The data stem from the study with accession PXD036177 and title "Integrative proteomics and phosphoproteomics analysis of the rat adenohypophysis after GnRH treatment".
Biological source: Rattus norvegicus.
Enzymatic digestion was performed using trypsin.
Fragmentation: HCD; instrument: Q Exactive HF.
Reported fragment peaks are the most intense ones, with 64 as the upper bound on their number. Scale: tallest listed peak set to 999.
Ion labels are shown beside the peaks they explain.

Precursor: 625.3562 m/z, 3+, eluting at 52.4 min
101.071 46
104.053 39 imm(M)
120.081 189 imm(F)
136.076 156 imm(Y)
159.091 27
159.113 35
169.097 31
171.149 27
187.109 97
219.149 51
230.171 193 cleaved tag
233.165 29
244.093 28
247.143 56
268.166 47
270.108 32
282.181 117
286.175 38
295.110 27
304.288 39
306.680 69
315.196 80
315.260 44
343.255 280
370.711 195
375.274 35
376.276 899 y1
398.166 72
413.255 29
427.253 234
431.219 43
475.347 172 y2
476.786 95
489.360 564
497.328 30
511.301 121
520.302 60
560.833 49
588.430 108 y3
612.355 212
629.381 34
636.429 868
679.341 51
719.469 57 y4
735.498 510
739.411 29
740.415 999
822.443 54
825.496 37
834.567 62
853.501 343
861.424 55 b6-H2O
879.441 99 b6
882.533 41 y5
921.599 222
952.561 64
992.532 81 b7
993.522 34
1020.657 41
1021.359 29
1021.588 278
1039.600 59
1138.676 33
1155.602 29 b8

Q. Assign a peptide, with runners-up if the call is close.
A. (tmt)-VDSFNSLYMLVK(tmt), probability 0.99
Further peaks fit a co-eluting peptide: (tmt)-IPGDQIVSVVFIK(tmt) (3+), giving y2 (489.360), b3 (497.328), b4 (612.355), y3 (636.429), y4 (735.498), b5 (740.415), y5 (834.567), b6 (853.501), y6 (921.599), b8 (1039.600), b9 (1138.676)